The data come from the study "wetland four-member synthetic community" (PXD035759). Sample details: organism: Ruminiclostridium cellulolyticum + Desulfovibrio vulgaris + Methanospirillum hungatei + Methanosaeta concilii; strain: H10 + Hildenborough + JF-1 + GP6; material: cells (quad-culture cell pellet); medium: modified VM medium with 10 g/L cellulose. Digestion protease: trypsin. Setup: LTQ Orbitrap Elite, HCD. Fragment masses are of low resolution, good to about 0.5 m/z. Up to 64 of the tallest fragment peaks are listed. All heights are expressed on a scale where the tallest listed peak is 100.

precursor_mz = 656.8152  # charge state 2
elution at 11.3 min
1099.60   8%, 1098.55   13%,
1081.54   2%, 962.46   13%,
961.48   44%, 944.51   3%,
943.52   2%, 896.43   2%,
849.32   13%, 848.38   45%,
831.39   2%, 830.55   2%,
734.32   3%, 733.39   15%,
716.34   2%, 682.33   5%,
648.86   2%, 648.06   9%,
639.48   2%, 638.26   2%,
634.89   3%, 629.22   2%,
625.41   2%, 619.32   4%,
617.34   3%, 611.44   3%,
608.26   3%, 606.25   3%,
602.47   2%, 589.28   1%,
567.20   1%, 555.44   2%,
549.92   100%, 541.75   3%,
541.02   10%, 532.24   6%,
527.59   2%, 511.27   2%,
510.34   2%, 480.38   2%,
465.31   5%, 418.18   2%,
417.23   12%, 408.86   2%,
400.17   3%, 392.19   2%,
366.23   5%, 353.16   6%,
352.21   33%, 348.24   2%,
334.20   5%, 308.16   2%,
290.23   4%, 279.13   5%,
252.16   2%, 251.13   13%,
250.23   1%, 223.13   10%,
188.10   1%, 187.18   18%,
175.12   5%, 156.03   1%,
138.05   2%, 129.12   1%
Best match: TIHLDNSDQNR
Chance of being right: 99%
Mods: none
Molecular formula: C52H85N19O21
Mass error: -0.7 ppm
Matched intensity: 80%
Protein match: Regulatory protein, MerR (Ccel_0091, B8I4C5)
Position in protein: 114-124
Protein's organism: Ruminiclostridium cellulolyticum
Neutral mass: 1311.616 Da
Ion assignments:
| m/z | ion |
|---|---|
| 175.12 | y(1) |
| 417.23 | y(3) |
| 532.24 | y(4) |
| 619.32 | y(5) |
| 733.39 | y(6) |
| 848.38 | y(7) |
| 961.48 | y(8) |
| 1098.55 | y(9) |
| 549.92 | y(9)^2 |
| 606.25 | y(10)^2 |
| 352.21 | b(3) |
| 465.31 | b(4) |
| 896.43 | b(8) |
| 400.17 | y(3)-17 |
| 716.34 | y(6)-17 |
| 831.39 | y(7)-17 |
| 944.51 | y(8)-17 |
| 1081.54 | y(9)-17 |
| 541.02 | y(9)-18^2 |
| 334.20 | b(3)-18 |
| 187.18 | a(2) |
| 648.06 | prec-18^2 |
| 353.16 | b(3) iso1 |
| 418.18 | y(3) iso1 |
| 734.32 | y(6) iso1 |
| 849.32 | y(7) iso1 |
| 962.46 | y(8) iso1 |
| 1099.60 | y(9) iso1 |